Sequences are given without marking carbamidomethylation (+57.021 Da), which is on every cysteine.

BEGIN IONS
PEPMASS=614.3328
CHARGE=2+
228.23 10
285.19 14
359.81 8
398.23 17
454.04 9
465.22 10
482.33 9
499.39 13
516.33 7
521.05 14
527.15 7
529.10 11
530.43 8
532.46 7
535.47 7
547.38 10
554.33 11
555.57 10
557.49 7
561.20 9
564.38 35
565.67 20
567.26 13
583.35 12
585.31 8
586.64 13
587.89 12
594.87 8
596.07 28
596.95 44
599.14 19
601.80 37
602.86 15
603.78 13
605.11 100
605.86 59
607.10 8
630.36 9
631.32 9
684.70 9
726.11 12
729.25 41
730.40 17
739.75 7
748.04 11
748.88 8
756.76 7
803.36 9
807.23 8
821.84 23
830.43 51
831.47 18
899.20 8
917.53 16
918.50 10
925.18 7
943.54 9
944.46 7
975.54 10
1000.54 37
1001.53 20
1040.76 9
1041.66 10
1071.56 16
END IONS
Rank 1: NLGLTPDELQK
Match probability: 99%
Next best: none found
Formula: C53H90N14O19
Monoisotopic mass: 1226.6507 Da
Precursor mass error: +0.3 ppm
From protein: glutamate synthase (NADH) (KP509_24G023300, A0A8T2RW71)
Residues: 368-378
Order not fixed by the main ion series: P6-K11
Interpreted peaks: 228.23 is b2; 285.19 is b3; 398.23 is b4; 482.33 is b5-NH3; 557.49 is y10 2+; 605.11 is precursor-H2O 2+; 729.25 is y6; 730.40 is y6 isotope; 830.43 is y7; 831.47 is y7 isotope; 943.54 is y8; 944.46 is y8 isotope; 1000.54 is y9; 1001.53 is y9 isotope

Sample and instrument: The sample was prepared from Ceratopteris richardii. Recorded for this sample: run type: fraction series; material: frond extract; extract: native extract, size exclusion chromatography. Protease: trypsin. Mass spectrometer: Orbitrap Fusion. Fragment masses are of low resolution, good to about 0.5 m/z.